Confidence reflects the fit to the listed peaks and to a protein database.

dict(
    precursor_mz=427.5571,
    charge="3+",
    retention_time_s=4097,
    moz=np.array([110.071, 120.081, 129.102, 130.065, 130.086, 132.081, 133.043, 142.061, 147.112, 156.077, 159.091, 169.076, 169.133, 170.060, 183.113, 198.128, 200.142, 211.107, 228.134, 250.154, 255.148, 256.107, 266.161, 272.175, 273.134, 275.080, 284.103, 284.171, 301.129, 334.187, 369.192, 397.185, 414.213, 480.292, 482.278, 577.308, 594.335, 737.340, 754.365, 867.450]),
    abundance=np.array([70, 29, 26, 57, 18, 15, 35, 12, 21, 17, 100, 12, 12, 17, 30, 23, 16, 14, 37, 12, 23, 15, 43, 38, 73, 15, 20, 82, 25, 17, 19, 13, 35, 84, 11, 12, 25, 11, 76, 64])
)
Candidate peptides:
1. INWLC[Carbamidomethyl]NPVHK 99%
Formula: C58H89N17O14S; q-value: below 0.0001; From protein: Ribosomal protein L15 (MEDL_68609, A0A8S3VI04); Location: 114-123; Protein's organism: Mytilus edulis; Precursor neutral mass: 1279.649 Da; Stretches of unproven order: I1-N2, P7-V8
Annotated peaks: immonium H = 110.07, y1-H2O = 129.10, y1-NH3 = 130.09, immonium C(cam) = 133.04, y1 = 147.11, immonium W = 159.09, a2 = 200.14, b2-NH3 = 211.11, b2 = 228.13, y2-H2O = 266.16, int(NW-CO) = 273.13, int(C[Carbamidomethyl]N) = 275.08, y2 = 284.17, int(NW) = 301.13, int(PVH) = 334.19, b3-NH3 = 397.19, b3 = 414.21, y4 = 480.29, y5-NH3 = 577.31, y5 = 594.34, y6-NH3 = 737.34, y6 = 754.37, y7 = 867.45

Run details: Source organism: Mytilus edulis. The sample: material: digestive gland mitochondria; extract: phosphoprotein enrichment; treatment: hypoxia-reoxygenation (10 min anoxia, 15 min reoxygenation). Enzyme used for proteolysis: trypsin. Measurements were performed with Q Exactive as the instrument.